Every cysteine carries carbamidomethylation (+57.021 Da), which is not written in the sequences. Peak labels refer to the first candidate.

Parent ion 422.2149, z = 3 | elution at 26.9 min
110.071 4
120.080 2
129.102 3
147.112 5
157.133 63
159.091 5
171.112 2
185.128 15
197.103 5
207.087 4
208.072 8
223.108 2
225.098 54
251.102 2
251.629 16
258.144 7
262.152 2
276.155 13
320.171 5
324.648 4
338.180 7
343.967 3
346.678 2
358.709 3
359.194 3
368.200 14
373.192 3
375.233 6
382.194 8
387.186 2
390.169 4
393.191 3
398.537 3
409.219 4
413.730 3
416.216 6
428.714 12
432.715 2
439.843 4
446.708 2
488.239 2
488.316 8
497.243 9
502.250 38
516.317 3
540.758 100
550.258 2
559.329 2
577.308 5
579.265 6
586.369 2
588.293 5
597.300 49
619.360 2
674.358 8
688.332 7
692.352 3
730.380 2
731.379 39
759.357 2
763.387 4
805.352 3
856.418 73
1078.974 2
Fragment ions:
y1: 147.11
y2: 276.16
y4: 502.25
y4 2+: 251.63
y5: 688.33
y7: 856.42
y7 2+: 428.71
y8 2+: 497.24
y9 2+: 540.76
y10 2+: 597.30
y10 3+: 398.54
b2: 185.13
b4: 409.22
b6: 577.31
b7: 763.39
b7 2+: 382.19
y1-H2O: 129.10
y2-H2O: 258.14
y3-H2O: 387.19
y8-H2O 2+: 488.24
y10-H2O 2+: 588.29
b7-H2O 2+: 373.19
a2: 157.13
internal SH-CO: 197.10
internal SH-H2O: 207.09
internal SH: 225.10
internal LSH-H2O: 320.17
internal LSH: 338.18
internal SHPA: 393.19
imm H: 110.07
imm W: 159.09
Top hit: ALSHPAWPEEK (confidence 0.99)
PTMs: none | Theoretical neutral mass: 1263.6248 Da | Intensity explained: 77% | Observed mass: 1263.623 Da

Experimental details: Sample details: run type: standard. Fragmentation = HCD. Sample: chemically synthesised peptides.